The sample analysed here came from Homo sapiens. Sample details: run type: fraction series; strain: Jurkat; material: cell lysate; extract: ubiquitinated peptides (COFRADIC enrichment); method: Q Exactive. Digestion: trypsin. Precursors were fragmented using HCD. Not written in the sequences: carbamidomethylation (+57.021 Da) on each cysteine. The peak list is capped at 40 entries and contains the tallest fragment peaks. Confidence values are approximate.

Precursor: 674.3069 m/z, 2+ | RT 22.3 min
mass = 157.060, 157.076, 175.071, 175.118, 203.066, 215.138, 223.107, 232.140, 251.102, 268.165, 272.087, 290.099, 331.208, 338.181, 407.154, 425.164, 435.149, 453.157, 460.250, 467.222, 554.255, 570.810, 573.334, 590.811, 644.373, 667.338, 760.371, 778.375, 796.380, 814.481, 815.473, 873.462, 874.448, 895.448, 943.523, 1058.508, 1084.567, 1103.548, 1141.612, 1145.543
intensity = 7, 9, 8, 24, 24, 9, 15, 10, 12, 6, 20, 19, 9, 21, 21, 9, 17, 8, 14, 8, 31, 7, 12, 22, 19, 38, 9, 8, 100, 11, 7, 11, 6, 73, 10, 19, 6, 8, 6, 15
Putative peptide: SDSYVELSQ(deam)YR
Reliability: 99%
Modified residues: deamidation on Q9
Formula: C58H86N14O23
Precursor error: +0.2 ppm
Matched intensity: 68%
Bond coverage: 9 of 10
Protein: Nuclear cap-binding protein subunit 2 (NCBP2, P52298)
Taxon: Homo sapiens
Neutral mass: 1346.599 Da
Stretches of unproven order: S1-D2
Marked peaks:
a2+: 175.071
y1+: 175.118
b2+: 203.066
SY-CO internal: 223.107
SY internal: 251.102
b3-H2O+: 272.087
b3+: 290.099
y2+: 338.181
a4+: 425.164
b4-H2O+: 435.149
b4+: 453.157
y3+: 467.222
y4+: 554.255
y5+: 667.338
y6-H2O+: 778.375
y6+: 796.380
y7+: 895.448
y8+: 1058.508
y9+: 1145.543